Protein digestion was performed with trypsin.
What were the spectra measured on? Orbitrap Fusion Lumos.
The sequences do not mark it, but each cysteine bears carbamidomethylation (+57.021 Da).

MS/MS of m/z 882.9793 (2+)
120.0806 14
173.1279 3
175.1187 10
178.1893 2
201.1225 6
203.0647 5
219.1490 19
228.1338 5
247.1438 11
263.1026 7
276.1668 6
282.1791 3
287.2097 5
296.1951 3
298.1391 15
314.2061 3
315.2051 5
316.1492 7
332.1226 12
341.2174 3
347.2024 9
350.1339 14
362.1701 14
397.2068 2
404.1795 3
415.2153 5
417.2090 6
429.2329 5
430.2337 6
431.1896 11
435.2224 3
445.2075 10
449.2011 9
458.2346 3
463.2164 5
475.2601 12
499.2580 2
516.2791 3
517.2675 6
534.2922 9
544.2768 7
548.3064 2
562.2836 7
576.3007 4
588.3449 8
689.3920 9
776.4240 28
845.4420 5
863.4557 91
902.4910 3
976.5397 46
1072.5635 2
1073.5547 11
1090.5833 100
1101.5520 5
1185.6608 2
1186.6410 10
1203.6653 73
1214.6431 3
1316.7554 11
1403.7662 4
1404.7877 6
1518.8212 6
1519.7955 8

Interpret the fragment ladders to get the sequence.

The 2+ precursor ion, m/z 882.9793, has neutral mass 1763.944 Da.

With water plus a proton (19.018) as the starting point, the y ladder from the C-terminus reads:
y1 175.1187: +156.1009 = R
y2 276.1668: +101.0481 = T
y3 347.2024: +71.0356 = A
y4 475.2601: +128.0577 = Q
y5 588.3449: +113.0848 = L/I
y6 689.3920: +101.0471 = T
y7 776.4240: +87.0320 = S
y8 863.4557: +87.0317 = S
y9 976.5397: +113.0840 = L/I
y10 1090.5833: +114.0436 = N
y11 1203.6653: +113.0820 = L/I
y12 1316.7554: +113.0901 = L/I
y14 1518.8212: +202.0658 = a gap, perhaps A + M, or D + S
Step from the final y ion to the whole peptide (MH+): 246.13 = a gap, perhaps F + V

b series from the N-terminal end, starting value H+ (1.007):
b2 247.1438: +246.1365 = a gap, perhaps F + V
b3 362.1701: +115.0263 = D
b4 449.2011: +87.0310 = S
b5 562.2836: +113.0825 = L/I
b? 902.4910: +340.2074 = an open gap

These singly charged ions give only part of the sequence: (246.1365 Da)DSLLNLSSTLQATR. I and L are not distinguished.

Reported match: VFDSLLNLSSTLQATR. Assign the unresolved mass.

- VF: calculated 246.137, observed 246.1365
The whole peptide comes to 1763.942 Da, against 1763.944 measured.

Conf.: almost certain
Interpreted peaks:
175.1187 y(1)
276.1668 y(2)
347.2024 y(3)
475.2601 y(4)
588.3449 y(5)
689.3920 y(6)
776.4240 y(7)
863.4557 y(8)
976.5397 y(9)
1090.5833 y(10)
1203.6653 y(11)
1316.7554 y(12)
1518.8212 y(14)
247.1438 b(2)
362.1701 b(3)
449.2011 b(4)
562.2836 b(5)
902.4910 b(8)
458.2346 y(4)-NH3
845.4420 y(8)-H2O
1072.5635 y(10)-H2O
1073.5547 y(10)-NH3
1185.6608 y(11)-H2O
1186.6410 y(11)-NH3
431.1896 b(4)-H2O
544.2768 b(5)-H2O
219.1490 a(2)
534.2922 a(5)
173.1279 int(SL-CO)
201.1225 int(SL)
203.0647 int(DS)
228.1338 int(LN)
263.1026 int(FD)
296.1951 int(SLL-H2O)
298.1391 int(DSL-H2O)
314.2061 int(SLL)
316.1492 int(DSL)
332.1226 int(FDS-H2O)
341.2174 int(LLN)
350.1339 int(FDS)
429.2329 int(DSLL)
463.2164 int(FDSL)
120.0806 F immonium